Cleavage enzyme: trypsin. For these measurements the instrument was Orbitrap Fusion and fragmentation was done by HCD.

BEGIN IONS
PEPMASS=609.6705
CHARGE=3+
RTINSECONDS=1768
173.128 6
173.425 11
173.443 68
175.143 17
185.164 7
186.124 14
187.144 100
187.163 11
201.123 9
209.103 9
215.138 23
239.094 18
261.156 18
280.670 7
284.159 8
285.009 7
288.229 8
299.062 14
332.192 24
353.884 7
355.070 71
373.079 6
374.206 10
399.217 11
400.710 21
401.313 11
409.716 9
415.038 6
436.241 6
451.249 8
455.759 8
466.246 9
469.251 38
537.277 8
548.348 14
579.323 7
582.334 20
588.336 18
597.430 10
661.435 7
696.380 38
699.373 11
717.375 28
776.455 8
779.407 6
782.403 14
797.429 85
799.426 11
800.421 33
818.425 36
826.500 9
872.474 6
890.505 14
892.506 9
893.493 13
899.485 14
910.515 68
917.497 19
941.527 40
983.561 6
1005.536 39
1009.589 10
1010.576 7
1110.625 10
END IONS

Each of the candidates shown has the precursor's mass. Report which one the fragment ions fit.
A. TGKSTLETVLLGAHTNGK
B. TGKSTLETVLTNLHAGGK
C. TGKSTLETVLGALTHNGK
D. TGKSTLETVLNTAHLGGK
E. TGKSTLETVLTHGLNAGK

Choice B, TGKSTLETVLTNLHAGGK.

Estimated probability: 0.99
Identified fragments:
TV-28 internal: 173.128
y2-18: 186.124
TL-28 internal: 187.144
TV internal: 201.123
HA internal: 209.103
TL internal: 215.138
y3: 261.156
y4: 332.192
b4: 374.206
y8^2: 399.217
b8-18^2: 400.710
b8^2: 409.716
y9^2: 455.759
y5: 469.251
y6: 582.334
b6: 588.336
y7: 696.380
b7-18: 699.373
b7: 717.375
y8-18: 779.407
y8: 797.429
b8-18: 800.421
b8: 818.425
y9-18: 892.506
y9-17: 893.493
b9-18: 899.485
y9: 910.515
b9: 917.497
y10: 1009.589
y11: 1110.625